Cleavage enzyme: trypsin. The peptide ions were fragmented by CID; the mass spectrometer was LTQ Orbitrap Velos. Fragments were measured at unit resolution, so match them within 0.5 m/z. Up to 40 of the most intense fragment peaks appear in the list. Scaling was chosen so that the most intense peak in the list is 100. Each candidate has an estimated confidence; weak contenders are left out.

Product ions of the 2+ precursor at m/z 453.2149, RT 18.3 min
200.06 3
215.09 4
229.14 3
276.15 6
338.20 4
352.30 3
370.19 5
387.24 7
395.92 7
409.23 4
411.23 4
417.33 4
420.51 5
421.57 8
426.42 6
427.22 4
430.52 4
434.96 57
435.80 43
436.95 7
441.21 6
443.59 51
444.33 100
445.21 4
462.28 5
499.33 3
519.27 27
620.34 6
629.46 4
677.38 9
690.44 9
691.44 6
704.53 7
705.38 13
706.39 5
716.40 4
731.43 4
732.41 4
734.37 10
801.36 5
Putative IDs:
1) NGGGTGWTR 99%
Modified residues: none; Precursor mass error: +0.1 ppm; Intensity explained: 39%; Observed mass: 904.415 Da; Order taken from the database: N1-G2
Assignments: 276.15 = y2; 462.28 = y3; 519.27 = y4; 620.34 = y5; 677.38 = y6; 734.37 = y7; 229.14 = b3; 387.24 = b5; 731.43 = b8; 716.40 = y7-H2O; 370.19 = b5-NH3; 444.33 = precursor-H2O++